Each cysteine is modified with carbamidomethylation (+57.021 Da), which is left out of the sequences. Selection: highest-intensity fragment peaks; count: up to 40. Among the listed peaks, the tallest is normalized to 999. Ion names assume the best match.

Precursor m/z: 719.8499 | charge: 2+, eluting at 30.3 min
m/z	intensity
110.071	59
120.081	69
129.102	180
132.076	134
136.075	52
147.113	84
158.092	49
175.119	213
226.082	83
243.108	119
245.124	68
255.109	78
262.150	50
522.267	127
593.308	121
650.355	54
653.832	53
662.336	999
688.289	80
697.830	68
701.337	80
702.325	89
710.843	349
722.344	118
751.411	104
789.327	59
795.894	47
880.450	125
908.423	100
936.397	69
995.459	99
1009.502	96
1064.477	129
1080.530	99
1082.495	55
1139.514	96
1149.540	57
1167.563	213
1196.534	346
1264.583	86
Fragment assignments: {"175.119": "y(1) +R", "262.150": "y(2) +S", "650.355": "y(5) +FQL", "751.411": "y(6) +T", "880.450": "y(7) +E", "1009.502": "y(8) +E", "1080.530": "y(9) +A", "1167.563": "y(10) +S", "662.336": "y(11)++ +R", "688.289": "b(6)", "789.327": "b(7) +T", "936.397": "b(8) +F", "1064.477": "b(9) +Q", "1264.583": "b(11) +LS", "158.092": "y(1)-NH3", "245.124": "y(2)-NH3", "1149.540": "y(10)-H2O", "653.832": "y(11)-NH3++", "255.109": "b(2)-NH3", "710.843": "parent-H2O++", "120.081": "imm(F)"}
Top hit: DRSAEETFQLSR
Posterior probability: 99%
Molecular formula: C59H95N19O23
Error: +0.3 ppm
Intensity explained: 60%
Bonds covered: 11 of 11
Observed mass: 1437.685 Da
Residues the ladder does not order: none

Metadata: Species in the dataset: Homo sapiens and Mus musculus. Conditions of this sample: strain: C57BL/6; material: cerebellum; genotype: wild type; extract: whole tissue lysate (8 M urea); method: Orbitrap Exploris 480. Enzyme used for proteolysis: trypsin. Fragmentation was done with HCD.